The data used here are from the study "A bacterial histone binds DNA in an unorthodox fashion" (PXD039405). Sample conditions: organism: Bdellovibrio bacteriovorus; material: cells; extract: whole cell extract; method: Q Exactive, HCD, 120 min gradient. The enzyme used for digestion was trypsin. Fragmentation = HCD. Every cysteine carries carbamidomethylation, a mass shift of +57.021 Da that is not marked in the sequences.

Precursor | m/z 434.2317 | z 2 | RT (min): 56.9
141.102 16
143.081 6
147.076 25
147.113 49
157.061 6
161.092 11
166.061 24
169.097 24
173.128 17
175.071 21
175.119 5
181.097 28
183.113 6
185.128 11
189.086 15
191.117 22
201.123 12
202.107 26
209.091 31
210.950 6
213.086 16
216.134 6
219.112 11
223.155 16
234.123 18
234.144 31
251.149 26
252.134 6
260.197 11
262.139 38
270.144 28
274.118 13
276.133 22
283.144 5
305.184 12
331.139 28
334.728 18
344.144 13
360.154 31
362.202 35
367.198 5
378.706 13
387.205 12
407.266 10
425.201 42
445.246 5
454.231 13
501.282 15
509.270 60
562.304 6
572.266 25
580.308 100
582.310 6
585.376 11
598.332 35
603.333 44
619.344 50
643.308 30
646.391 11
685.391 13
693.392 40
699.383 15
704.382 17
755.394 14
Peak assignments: y1 +K 147.113 | y2 +S 234.144 | y3 +A 305.184 | y4 +G 362.202 | y5 +F 509.270 | y6 +A 580.308 | y7 +L 693.392 | b2 +SS 175.071 | y2-H2O 216.134 | b2-H2O 157.061 | b3-H2O 270.144 | a2 147.076 | AFG internal 276.133
Call: SSLAFGASK [0.99]
Formula: C38H62N10O13
Precursor mass error: -1.1 ppm
Intensity explained: 33%
Bond coverage: 7 of 8
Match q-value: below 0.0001
Observed mass: 866.449 Da
Stretches of unproven order: none